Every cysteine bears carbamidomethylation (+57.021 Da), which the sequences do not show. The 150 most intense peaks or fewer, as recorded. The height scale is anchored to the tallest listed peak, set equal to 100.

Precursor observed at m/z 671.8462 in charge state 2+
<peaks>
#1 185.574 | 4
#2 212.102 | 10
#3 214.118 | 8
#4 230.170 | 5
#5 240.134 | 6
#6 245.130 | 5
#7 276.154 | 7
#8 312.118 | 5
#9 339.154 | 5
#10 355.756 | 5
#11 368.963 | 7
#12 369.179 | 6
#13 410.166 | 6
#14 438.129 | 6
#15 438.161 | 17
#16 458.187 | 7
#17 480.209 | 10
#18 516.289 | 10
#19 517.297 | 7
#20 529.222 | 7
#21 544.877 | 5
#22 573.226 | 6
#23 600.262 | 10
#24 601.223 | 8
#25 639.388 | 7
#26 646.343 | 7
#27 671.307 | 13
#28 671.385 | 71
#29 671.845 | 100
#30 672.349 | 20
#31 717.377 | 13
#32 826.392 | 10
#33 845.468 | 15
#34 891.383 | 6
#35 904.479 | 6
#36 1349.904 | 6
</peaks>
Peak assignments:
ion	m/z
y2	276.15
y5	646.34
y6	717.38
y7	845.47
y9++	516.29
b3	312.12
b8	826.39
b5-H2O	480.21
p++	671.85
p++ isotope	672.35
Proposed peptide: [Gln->pyro-Glu]-QAESVKAELQEK [99%]
Modified residues: cyclisation to pyroglutamate on the N-terminus
Share of listed intensity explained: 44%
Cleavages seen: 6 of 11
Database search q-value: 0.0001
Source protein: Cholesterol oxidase (CTHT_0027980, G0S7F7)
Taxon: Chaetomium thermophilum
Neutral mass: 1341.678 Da
Residues whose order the peaks leave open: Q1-E3, S4-V5, L9-Q10, E11-K12

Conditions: The sample originates from Thermochaetoides thermophila. Sample details: material: purified mitochondrial complex I. Peptides were generated by digestion with trypsin. Instrument = Orbitrap Fusion Lumos; fragmentation = HCD.